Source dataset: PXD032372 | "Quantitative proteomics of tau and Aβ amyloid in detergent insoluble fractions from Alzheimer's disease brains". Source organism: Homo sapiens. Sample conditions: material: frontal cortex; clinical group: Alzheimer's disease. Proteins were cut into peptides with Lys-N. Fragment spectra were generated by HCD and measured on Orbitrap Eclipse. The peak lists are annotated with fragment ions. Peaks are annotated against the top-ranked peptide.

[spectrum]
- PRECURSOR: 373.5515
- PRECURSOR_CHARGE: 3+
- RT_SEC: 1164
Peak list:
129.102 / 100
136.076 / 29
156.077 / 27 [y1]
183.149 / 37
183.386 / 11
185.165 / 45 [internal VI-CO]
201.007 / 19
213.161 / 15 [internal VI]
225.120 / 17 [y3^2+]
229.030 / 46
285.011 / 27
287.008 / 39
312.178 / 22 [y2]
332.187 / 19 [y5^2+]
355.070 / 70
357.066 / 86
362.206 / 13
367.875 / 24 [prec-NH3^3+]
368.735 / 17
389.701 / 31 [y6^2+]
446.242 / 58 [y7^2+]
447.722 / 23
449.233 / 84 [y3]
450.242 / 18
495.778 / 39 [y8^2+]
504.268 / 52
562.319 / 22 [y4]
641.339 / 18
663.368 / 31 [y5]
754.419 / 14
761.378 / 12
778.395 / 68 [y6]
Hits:
1) KVIDTLHRH (0.99)
Mods: none
Chemical formula: C49H83N17O13
Precursor error: -2.6 ppm
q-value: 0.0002
Source protein: Damage-control phosphatase ARMT1 (ARMT1, Q9H993)
Residues: 31-39
Measured neutral mass: 1117.633 Da
Order not fixed by the main ion series: none